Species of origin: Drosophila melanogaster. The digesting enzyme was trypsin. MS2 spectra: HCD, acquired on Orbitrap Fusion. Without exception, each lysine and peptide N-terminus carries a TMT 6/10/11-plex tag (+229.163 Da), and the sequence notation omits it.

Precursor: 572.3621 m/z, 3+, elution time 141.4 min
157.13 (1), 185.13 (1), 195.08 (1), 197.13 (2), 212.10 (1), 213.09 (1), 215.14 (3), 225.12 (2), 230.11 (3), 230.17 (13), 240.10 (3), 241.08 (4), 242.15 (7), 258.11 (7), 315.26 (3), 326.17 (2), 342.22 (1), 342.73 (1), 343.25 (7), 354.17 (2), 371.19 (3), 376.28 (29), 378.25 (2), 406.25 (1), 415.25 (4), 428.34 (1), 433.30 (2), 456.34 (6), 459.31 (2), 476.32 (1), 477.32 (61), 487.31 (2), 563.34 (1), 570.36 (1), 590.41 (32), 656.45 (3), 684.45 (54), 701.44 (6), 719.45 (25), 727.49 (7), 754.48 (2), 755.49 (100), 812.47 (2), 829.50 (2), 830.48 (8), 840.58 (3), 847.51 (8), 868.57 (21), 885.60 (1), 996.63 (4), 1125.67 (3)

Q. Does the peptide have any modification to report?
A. The answer is no.

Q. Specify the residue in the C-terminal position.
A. Lysine (K)

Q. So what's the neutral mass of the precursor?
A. From (m/z − 1.00728) × 3 we get 1714.064 Da.

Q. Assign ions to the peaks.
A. 376.28 [y1 +K], 477.32 [y2 +T], 590.41 [y3 +L], 719.45 [y4 +E], 847.51 [y5 +Q], 343.25 [b1 +L], 456.34 [b2 +I], 684.45 [b4 +DL], 755.49 [b5 +A], 868.57 [b6 +L], 996.63 [b7 +Q], 1125.67 [b8 +E], 459.31 [y2-H2O], 701.44 [y4-H2O], 829.50 [y5-H2O], 830.48 [y5-NH3], 415.25 [y5-H2O 2+], 315.26 [a1], 428.34 [a2], 656.45 [a4], 727.49 [a5], 840.58 [a6], 157.13 [int. LA-CO], 185.13 [int. LA], 197.13 [int. LT-H2O], 215.14 [int. LT], 230.11 [int. QE-CO], 240.10 [int. QE-H2O], 242.15 [int. LQ], 258.11 [int. QE], 371.19 [int. LQE], 230.17 [cleaved tag]

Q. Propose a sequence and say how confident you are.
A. LIDLALQELTK
Match confidence: confident

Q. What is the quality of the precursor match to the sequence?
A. That is an error of -0.1 ppm, since the calculated m/z is 572.3621.

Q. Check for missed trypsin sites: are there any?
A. Missed cleavages: none.

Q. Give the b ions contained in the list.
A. b1, b2, b4, b5, b6, b7 and b8.